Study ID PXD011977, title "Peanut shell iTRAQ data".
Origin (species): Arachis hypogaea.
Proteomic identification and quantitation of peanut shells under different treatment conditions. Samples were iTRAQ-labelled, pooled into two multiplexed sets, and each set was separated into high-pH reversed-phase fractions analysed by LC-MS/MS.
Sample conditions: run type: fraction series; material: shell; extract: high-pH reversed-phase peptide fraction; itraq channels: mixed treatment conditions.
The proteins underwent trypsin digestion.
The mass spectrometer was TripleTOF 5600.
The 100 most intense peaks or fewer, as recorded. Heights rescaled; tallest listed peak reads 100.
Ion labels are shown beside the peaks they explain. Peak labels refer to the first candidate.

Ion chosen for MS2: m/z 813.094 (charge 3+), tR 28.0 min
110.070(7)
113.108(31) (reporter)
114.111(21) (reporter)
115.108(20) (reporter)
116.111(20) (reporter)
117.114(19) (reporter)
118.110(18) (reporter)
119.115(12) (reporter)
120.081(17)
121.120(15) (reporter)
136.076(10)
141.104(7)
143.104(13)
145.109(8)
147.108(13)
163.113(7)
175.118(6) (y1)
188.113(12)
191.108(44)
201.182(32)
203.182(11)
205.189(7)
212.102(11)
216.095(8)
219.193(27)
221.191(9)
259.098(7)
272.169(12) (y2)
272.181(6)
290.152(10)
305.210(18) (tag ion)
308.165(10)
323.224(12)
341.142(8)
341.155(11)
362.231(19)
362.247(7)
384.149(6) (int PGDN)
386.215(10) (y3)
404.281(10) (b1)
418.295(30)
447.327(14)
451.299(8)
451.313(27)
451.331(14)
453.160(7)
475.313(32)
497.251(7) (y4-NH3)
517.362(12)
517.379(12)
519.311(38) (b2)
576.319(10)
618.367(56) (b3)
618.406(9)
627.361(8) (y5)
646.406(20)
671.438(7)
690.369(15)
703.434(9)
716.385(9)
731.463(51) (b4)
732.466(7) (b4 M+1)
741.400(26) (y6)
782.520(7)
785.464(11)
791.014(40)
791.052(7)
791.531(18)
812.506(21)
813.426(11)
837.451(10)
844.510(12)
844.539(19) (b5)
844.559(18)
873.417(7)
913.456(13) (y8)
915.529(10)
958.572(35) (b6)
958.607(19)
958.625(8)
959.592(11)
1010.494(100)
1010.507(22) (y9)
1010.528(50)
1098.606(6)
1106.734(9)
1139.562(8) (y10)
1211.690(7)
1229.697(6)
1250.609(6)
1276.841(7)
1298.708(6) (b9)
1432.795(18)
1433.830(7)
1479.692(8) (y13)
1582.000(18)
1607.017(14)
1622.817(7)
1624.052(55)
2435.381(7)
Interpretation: (itraq8)-VDVLINPNEEPGDNLQNPR (prob. 0.99)
Molecular formula: C97[13C]7H169N30[15N]O36
Bonds covered: 14 of 18
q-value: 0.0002
Protein: Protein CROWDED NUCLEI (Ahy_B01g053193, A0A445ARD3)
Protein positions: 985-1003
Species: Arachis hypogaea
Measured neutral mass: 2436.260 Da
Order not shown by the fragments: P7-E9, G12-D13, L15-Q16